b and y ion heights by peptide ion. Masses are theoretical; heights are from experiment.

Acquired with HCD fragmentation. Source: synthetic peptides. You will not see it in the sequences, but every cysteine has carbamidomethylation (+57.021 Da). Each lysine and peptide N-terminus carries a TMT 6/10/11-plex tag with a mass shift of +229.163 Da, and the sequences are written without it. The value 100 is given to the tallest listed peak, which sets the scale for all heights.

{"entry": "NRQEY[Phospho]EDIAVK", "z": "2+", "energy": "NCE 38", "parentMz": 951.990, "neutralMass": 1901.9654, "mzs": [344.213, 376.276, 475.344, 500.314, 546.381, 622.761, 628.373, 659.465, 679.303, 714.822, 757.415, 774.492, 780.387, 1000.445, 1129.488, 1244.515, 1357.599, 1428.636, 1527.704], "intensities": [8, 100, 31, 19, 27, 21, 7, 46, 4, 8, 14, 7, 7, 2, 5, 31, 3, 7, 9], "ann": ["b1+", "y1+", "y2+", "b2+", "y3+", "b7++", "b3+", "y4+", "b8++", "b9++", "b4+", "y5+", "y10++", "b5+", "b6+", "b7+", "b8+", "b9+", "b10+"]}

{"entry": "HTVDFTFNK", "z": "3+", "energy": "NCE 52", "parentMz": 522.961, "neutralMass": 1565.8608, "mzs": [184.118, 234.642, 284.176, 341.690, 367.229, 376.276, 468.277, 490.319, 567.345, 637.387, 682.372, 738.435, 829.441], "intensities": [24, 17, 1, 18, 100, 45, 49, 44, 8, 12, 38, 2, 1], "ann": ["b1++", "b2++", "b3++", "b4++", "b1+", "y1+", "b2+", "y2+", "b3+", "y3+", "b4+", "y4+", "b5+"]}

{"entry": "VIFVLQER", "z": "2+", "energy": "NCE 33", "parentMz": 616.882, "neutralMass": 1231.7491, "mzs": [175.119, 304.162, 329.239, 432.220, 442.323, 545.304, 589.391, 644.373, 688.460, 791.441, 801.544, 904.525, 929.602, 1058.645], "intensities": [95, 8, 100, 7, 49, 10, 81, 11, 81, 46, 52, 91, 28, 31], "ann": ["y1+", "y2+", "b1+", "y3+", "b2+", "y4+", "b3+", "y5+", "b4+", "y6+", "b5+", "y7+", "b6+", "b7+"]}

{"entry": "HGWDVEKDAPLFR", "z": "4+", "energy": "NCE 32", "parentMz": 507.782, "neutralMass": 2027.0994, "mzs": [175.119, 184.118, 212.629, 266.666, 305.669, 322.187, 363.182, 367.229, 412.716, 424.251, 435.271, 437.580, 475.922, 477.238, 499.601, 532.324, 538.327, 602.848, 603.361, 610.330, 652.382, 655.867, 709.896, 713.380, 718.388, 725.357, 748.899, 802.935, 824.425, 831.446], "intensities": [9, 9, 3, 13, 26, 4, 100, 16, 10, 26, 7, 8, 22, 6, 3, 49, 35, 67, 65, 8, 43, 2, 55, 9, 11, 35, 7, 3, 3, 2], "ann": ["y1+", "b1++", "b2++", "y4++", "b3++", "y2+", "b4++", "b1+", "b5++", "b2+", "y3+", "b7+++", "b8+++", "b6++", "b9+++", "y4+", "y7++", "y8++", "y5+", "b3+", "y9++", "b7++", "y10++", "b8++", "y6+", "b4+", "b9++", "y11++", "b5+", "y12++"]}

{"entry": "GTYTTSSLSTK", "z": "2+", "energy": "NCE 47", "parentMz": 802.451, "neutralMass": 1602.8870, "mzs": [287.192, 376.276, 388.239, 477.323, 551.303, 564.355, 652.350, 677.440, 753.398, 764.472, 840.430, 851.504, 927.462, 952.551, 1040.546, 1053.599, 1127.578], "intensities": [80, 58, 100, 26, 48, 28, 29, 7, 15, 6, 15, 5, 11, 3, 2, 2, 2], "ann": ["b1+", "y1+", "b2+", "y2+", "b3+", "y3+", "b4+", "y4+", "b5+", "y5+", "b6+", "y6+", "b7+", "y7+", "b8+", "y8+", "b9+"]}

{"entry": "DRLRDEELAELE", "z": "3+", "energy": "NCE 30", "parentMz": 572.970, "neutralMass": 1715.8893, "mzs": [148.060, 261.145, 345.197, 385.745, 443.259, 507.780, 572.301, 628.843, 664.362, 728.883, 785.425, 885.510], "intensities": [24, 15, 4, 1, 19, 3, 19, 10, 21, 100, 20, 1], "ann": ["y1+", "y2+", "b1+", "b4++", "b5++", "b6++", "b7++", "b8++", "b9++", "b10++", "b11++", "b5+"]}

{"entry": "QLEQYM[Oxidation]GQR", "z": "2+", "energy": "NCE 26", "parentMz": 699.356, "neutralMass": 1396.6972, "mzs": [175.119, 358.229, 360.199, 471.313, 600.355, 670.298, 728.414, 798.356, 891.477, 927.399, 1038.513, 1040.483, 1095.534, 1223.593], "intensities": [61, 96, 21, 47, 100, 15, 75, 79, 70, 46, 78, 95, 21, 36], "ann": ["y1+", "b1+", "y3+", "b2+", "b3+", "y5+", "b4+", "y6+", "b5+", "y7+", "b6+", "y8+", "b7+", "b8+"]}

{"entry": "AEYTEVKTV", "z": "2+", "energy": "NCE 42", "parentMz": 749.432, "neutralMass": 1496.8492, "mzs": [301.207, 430.250, 576.392, 593.313, 640.369, 675.460, 690.892, 694.361, 804.503, 823.404, 905.551, 922.472, 1068.614, 1197.656], "intensities": [57, 89, 49, 43, 22, 25, 4, 33, 14, 100, 15, 36, 14, 8], "ann": ["b1+", "b2+", "y3+", "b3+", "b7++", "y4+", "b8++", "b4+", "y5+", "b5+", "y6+", "b6+", "y7+", "y8+"]}